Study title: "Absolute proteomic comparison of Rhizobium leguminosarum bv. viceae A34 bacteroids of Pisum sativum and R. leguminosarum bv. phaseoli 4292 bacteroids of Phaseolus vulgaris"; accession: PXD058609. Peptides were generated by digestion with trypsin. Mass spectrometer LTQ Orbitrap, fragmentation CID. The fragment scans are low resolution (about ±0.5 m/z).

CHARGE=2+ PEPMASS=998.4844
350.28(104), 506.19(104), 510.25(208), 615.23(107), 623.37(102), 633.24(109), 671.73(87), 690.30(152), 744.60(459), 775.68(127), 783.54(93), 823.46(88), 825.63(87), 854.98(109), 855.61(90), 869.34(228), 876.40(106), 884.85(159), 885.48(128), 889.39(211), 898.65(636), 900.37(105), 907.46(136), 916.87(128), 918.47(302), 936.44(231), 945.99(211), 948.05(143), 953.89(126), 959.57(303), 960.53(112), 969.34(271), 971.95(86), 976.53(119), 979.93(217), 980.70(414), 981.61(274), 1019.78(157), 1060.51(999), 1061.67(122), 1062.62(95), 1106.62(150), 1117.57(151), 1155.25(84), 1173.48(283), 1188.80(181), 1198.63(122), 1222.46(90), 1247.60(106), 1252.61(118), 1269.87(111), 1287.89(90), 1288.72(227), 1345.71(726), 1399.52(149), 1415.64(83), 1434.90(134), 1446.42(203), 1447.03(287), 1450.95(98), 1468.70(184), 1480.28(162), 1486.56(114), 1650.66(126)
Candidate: VTYGETGDLTSQSFSLYK
Certainty: 99%
Next best: none in contention
PTMs: none; Formula: C89H134N20O32; Monoisotopic mass: 1994.9473 Da; Mass error: +3.5 ppm; Share of listed intensity explained: 47%; Bond coverage: 8 of 17; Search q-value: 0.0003; Neutral mass: 1994.954 Da; Order not fixed by the main ion series: V1-T2, Y3-T6, S11-Q12, S13-F14, S15-K18
Ions assigned: 510.25: y4 | 744.60: y6 | 959.57: y8 | 1060.51: y9 | 1173.48: y10 | 1288.72: y11 | 1345.71: y12 | 898.65: y16++ | 823.46: b8 | 936.44: b9 | 1252.61: b12 | 1486.56: b14 | 633.24: b6-H2O | 690.30: b7-H2O | 918.47: b9-H2O | 1106.62: b11-H2O | 1468.70: b14-H2O | 623.37: a6 | 960.53: y8 13C | 1061.67: y9 13C